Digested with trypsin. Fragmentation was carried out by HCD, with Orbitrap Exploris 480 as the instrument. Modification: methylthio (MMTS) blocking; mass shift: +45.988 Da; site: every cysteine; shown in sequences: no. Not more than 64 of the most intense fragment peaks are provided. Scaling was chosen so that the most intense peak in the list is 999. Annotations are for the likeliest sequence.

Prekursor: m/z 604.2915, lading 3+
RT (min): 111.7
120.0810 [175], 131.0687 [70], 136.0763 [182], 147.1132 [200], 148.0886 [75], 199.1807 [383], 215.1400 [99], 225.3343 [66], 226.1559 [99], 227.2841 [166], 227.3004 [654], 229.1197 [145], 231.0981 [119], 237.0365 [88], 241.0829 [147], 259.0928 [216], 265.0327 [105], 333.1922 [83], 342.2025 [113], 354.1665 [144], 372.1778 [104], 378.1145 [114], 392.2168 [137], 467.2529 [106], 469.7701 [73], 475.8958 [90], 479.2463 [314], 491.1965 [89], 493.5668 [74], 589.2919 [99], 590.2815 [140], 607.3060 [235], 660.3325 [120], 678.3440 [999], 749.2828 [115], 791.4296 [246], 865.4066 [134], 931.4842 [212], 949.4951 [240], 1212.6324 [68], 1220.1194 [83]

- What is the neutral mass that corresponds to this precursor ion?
  Neutral mass: 1809.853 Da; formula: (m/z − 1.00728) × 3.

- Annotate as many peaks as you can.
  y1+ 147.1132 | y4+ 392.2168 | y5+ 479.2463 | y6+ 607.3060 | y7+ 678.3440 | y8+ 791.4296 | y10+ 949.4951 | b2+ 259.0928 | b3+ 372.1778 | b6+ 749.2828 | y6-H2O+ 589.2919 | y6-NH3+ 590.2815 | y7-H2O+ 660.3325 | y10-H2O+ 931.4842 | b2-H2O+ 241.0829 | b3-H2O+ 354.1665 | b4-H2O+ 467.2529 | a2+ 231.0981 | int. TI 215.1400 | int. ID 229.1197 | int. DC-CO 237.0365 | int. DC 265.0327 | int. LID 342.2025 | int. IDC 378.1145

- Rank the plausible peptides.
  EELIDCLGTIAQSGTSK, probability 0.99

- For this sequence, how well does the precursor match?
  theoretical_mz=604.2902; error=+2.1 ppm.

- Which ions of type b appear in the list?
  b2, b3 and b6.

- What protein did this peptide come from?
  Heat shock protein 90-5, chloroplastic (HSP90-5, Q9SIF2), residues 160 to 176 (not unique: other genes encoding it, 1).

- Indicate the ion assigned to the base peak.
  m/z 678.3440 is labelled y7+, which refers to the last 7 residues (AQSGTSK), charge 1+.